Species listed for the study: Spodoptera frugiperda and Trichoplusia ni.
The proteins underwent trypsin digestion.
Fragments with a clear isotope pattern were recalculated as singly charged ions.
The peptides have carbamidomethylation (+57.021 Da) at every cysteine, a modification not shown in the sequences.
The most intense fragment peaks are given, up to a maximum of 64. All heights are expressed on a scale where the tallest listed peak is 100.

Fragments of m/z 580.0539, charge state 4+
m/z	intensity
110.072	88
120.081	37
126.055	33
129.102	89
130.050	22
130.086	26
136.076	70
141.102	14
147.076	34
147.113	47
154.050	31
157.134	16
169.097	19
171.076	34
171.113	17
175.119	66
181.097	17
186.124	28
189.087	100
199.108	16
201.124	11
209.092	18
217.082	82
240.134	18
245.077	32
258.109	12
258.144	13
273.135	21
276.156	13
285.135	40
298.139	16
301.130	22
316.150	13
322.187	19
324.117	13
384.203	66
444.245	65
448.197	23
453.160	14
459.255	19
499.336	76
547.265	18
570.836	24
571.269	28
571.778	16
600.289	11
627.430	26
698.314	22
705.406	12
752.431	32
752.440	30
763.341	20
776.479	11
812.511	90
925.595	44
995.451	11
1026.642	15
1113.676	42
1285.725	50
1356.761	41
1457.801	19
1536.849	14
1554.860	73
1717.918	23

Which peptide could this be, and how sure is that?
SEVFHYPTAGDSTLGQKPVKR
Match confidence: confident, 99%
Other contenders: n/a

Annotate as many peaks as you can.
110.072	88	immonium H
120.081	37	immonium F
126.055	33	?
129.102	89	?
130.050	22	?
130.086	26	?
136.076	70	immonium Y
141.102	14	?
147.076	34	?
147.113	47	?
154.050	31	?
157.134	16	?
169.097	19	?
171.076	34	?
171.113	17	int LG
175.119	66	y1
181.097	17	int PT-H2O
186.124	28	?
189.087	100	a2
199.108	16	int PT
201.124	11	?
209.092	18	?
217.082	82	b2
240.134	18	?
245.077	32	?
258.109	12	?
258.144	13	?
273.135	21	int HY-CO
276.156	13	?
285.135	40	int FH
298.139	16	b3-H2O
301.130	22	int HY
316.150	13	b3
322.187	19	?
324.117	13	?
384.203	66	int VFH
444.245	65	?
448.197	23	int FHY
453.160	14	?
459.255	19	?
499.336	76	y4
547.265	18	int VFHY
570.836	24	?
571.269	28	?
571.778	16	?
600.289	11	?
627.430	26	y5
698.314	22	?
705.406	12	?
752.431	32	?
752.440	30	?
763.341	20	b6
776.479	11	?
812.511	90	y7
925.595	44	y8
995.451	11	?
1026.642	15	y9
1113.676	42	y10
1285.725	50	y12
1356.761	41	y13
1457.801	19	y14
1536.849	14	y15-H2O
1554.860	73	y15
1717.918	23	y16

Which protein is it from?
Nucleolar protein 58 (SFRICE_027151, A0A2H1X0C1, Spodoptera frugiperda), residues 424 to 444; it is shared, with other genes numbering 1.